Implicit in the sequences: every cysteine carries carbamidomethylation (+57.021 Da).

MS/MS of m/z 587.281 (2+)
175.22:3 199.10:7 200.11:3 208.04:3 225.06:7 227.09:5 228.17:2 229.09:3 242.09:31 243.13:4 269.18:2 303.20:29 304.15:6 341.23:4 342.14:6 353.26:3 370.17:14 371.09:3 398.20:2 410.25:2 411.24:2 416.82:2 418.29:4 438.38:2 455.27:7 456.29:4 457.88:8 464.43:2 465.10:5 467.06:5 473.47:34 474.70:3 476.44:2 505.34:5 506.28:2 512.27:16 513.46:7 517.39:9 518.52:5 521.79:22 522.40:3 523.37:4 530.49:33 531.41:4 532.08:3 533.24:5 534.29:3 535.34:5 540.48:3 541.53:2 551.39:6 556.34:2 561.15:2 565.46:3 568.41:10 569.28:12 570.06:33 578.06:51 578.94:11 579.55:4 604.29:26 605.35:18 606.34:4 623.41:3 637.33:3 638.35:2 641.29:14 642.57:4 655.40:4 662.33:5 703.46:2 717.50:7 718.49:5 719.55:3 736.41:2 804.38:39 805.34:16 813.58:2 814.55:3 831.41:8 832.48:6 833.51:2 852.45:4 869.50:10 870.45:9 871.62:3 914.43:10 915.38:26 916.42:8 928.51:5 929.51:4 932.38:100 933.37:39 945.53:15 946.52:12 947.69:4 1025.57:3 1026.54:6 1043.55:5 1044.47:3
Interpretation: IQQYENEHL, confident, 99%
PTMs: none; Molecular formula: C51H76N14O18; Monoisotopic mass: 1172.5462 Da; Explained intensity: 50%; Bonds covered: 7 of 8; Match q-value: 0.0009; Protein: Ribose 5-phosphate isomerase B (HNR31_001240, A0A7V9Z5U1); Residues: 140-148; Species: Thermaerobacillus caldiproteolyticus; Precursor neutral mass: 1172.547 Da; Residues whose order the peaks leave open: H8-L9
What each peak is: 225.06 -> b2-NH3; 242.09 -> b2; 269.18 -> y2; 342.14 -> a3; 353.26 -> b3-NH3; 370.17 -> b3; 371.09 -> b3 M+1; 398.20 -> y3; 512.27 -> y4; 513.46 -> y4 M+1; 521.79 -> b8++ or y8-H2O++; 530.49 -> y8++; 533.24 -> b4; 578.06 -> parent-H2O++; 641.29 -> y5; 662.33 -> b5; 804.38 -> y6; 805.34 -> y6 M+1; 914.43 -> y7-H2O; 915.38 -> y7-NH3; 916.42 -> y7-NH3 M+1; 932.38 -> y7; 933.37 -> y7 M+1

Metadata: Sample origin: Thermaerobacillus caldiproteolyticus. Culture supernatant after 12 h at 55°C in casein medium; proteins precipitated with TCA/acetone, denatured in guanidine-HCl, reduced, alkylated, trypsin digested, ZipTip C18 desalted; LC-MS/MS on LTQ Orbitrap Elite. Sample details: strain: 1A02591; material: culture supernatant (secretome); medium: casein medium (0.3% casein, 0.2% yeast extract, artificial seawater, pH 7.5); time: 12 h growth at 55°C; extract: TCA/acetone precipitated proteins, trypsin digest; genome: JAEILW000000000. The peptides result from digestion with trypsin. How were the spectra acquired? On LTQ Orbitrap Elite, using CID. Low-resolution MS/MS; allow 0.5 m/z on fragment masses.